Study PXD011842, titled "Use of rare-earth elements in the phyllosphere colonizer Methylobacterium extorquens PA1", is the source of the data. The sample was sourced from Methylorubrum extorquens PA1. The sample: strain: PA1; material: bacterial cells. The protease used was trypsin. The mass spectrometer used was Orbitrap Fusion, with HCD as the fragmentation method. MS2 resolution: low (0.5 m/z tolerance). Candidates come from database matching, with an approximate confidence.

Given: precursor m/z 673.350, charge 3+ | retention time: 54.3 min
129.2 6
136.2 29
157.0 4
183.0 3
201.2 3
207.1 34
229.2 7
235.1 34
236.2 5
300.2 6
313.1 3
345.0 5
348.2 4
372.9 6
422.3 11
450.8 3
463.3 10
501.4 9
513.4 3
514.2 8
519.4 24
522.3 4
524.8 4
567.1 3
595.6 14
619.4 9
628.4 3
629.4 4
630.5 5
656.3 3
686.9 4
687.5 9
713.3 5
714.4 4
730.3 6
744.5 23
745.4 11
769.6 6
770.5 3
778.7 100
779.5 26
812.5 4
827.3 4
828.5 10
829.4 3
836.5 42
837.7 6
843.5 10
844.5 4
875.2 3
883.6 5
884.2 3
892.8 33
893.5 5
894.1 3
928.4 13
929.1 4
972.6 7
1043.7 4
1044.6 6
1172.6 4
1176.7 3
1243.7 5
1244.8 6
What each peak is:
501.4  y(4)
687.5  y(5)
744.5  y(6)
372.9  y(6)^2
843.5  y(7)
422.3  y(7)^2
972.6  y(8)
1043.7  y(9)
522.3  y(9)^2
1172.6  y(10)
1243.7  y(11)
778.7  y(14)^2
519.4  y(14)^3
892.8  y(16)^2
595.6  y(16)^3
928.4  y(17)^2
235.1  b(2)
348.2  b(3)
463.3  b(4)
129.2  y(1)-18
207.1  a(2)
619.4  y(17)^3 or a(6)
828.5  b(8)-18 or b(15)-18^2
136.2  imm Y
745.4  y(6) isotope
844.5  y(7) isotope
Possible identities:
1. YAIDPSKAEAEVGWRPTK (prob. 99%)
Molecular formula: C91H140N24O28 | Share of listed intensity explained: 66% | Residues whose order the peaks leave open: P5-K7, R15-K18